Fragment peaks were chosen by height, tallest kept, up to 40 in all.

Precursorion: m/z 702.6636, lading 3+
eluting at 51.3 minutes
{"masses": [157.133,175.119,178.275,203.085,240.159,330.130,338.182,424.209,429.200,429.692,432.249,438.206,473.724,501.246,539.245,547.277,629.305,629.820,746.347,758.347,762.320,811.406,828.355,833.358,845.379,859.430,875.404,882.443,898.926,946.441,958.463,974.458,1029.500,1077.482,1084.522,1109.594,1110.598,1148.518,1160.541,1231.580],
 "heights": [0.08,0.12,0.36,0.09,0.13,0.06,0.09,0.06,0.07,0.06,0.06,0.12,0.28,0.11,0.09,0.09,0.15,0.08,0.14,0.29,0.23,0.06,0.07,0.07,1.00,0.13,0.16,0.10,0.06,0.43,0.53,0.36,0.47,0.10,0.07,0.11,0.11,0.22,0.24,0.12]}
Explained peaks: 175.119 (y1+), 338.182 (y2+), 501.246 (y3+), 629.305 (y4+), 758.347 (y5+), 845.379 (y6+), 958.463 (y7+), 1029.500 (y8+), 1160.541 (y9+), 1231.580 (y10+), 762.320 (b7+), 875.404 (b8+), 438.206 (b8++), 946.441 (b9+), 473.724 (b9++), 1077.482 (b10+), 539.245 (b10++), 1148.518 (b11+), 828.355 (y6-NH3+), 811.406 (b8-CH4SO+), 429.200 (b8-H2O++), 429.692 (b8-NH3++), 882.443 (b9-CH4SO+), 1084.522 (b11-CH4SO+), 203.085 (int. AM)
Assignment: SM(ox)RENGALAMAISEQYYR 99%
PTMs: oxidation on M2
Matched intensity: 73%
Backbone bonds with an ion: 11 of 17
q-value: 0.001
Observed mass: 2104.969 Da
Cleavage: one end was not made by the enzyme

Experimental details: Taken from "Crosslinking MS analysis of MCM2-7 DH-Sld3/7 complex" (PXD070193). organism=Saccharomyces cerevisiae. Sample details: run type: fraction series; material: purified MCM2-7 double hexamer-Sld3/Sld7 protein complex; treatment: BS3 crosslinking; dose: 5 mM BS3; extract: tryptic peptides, size exclusion enriched crosslinked peptides; fraction: SEC fraction 10. Enzyme: trypsin. Spectra were acquired on Orbitrap Fusion Lumos.